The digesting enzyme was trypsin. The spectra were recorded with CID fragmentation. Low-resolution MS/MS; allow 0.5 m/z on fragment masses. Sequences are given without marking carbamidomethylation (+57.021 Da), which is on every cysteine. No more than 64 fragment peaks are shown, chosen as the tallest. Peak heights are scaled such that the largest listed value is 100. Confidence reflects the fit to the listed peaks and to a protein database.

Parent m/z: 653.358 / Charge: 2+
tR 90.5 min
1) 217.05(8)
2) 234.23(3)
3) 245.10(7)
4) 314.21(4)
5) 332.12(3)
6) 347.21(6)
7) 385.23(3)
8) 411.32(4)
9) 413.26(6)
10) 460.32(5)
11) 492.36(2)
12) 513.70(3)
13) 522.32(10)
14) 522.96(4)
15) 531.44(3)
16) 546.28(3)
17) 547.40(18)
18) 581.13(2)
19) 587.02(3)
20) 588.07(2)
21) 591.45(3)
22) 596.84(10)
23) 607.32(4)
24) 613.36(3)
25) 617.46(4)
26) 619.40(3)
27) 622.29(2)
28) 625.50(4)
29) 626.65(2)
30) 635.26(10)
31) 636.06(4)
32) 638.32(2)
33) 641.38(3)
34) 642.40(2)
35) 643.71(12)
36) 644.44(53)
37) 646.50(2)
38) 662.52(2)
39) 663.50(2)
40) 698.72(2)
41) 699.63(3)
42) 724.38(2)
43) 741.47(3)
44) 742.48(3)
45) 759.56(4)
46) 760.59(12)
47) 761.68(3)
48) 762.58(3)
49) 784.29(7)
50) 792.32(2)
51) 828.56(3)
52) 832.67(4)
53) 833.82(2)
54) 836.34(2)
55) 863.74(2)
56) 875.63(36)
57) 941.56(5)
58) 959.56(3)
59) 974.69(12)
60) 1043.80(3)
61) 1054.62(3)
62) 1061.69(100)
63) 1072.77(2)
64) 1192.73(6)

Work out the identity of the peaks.
234.23: y2 +SK, 347.21: y3 +L, 460.32: y4 +I, 547.40: y5 +S, 646.50: y6 +V, 760.59: y7 +N, 875.63: y8 +D, 974.69: y9 +V, 1061.69: y10 +S, 531.44: y10²⁺, 1192.73: y11 +M, 596.84: y11²⁺, 546.28: b5, 759.56: b7 +NV, 959.56: b9 +SI, 1072.77: b10 +L, 522.32: y10-H2O²⁺, 314.21: b3-H2O, 413.26: b4-H2O, 741.47: b7-H2O, 828.56: b8-H2O, 941.56: b9-H2O, 1054.62: b10-H2O, 644.44: parent-H2O²⁺, 761.68: y7+i

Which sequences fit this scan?
IMSVDNVSILSK, 99%

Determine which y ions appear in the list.
y2, y3, y4, y5, y6, y7, y8, y9, y10 and y11.

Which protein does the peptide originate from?
Capsular polysaccharide type 5 biosynthesis protein cap5A (cap5A, P95695), residues 148 to 159.

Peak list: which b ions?
b5, b7, b9 and b10.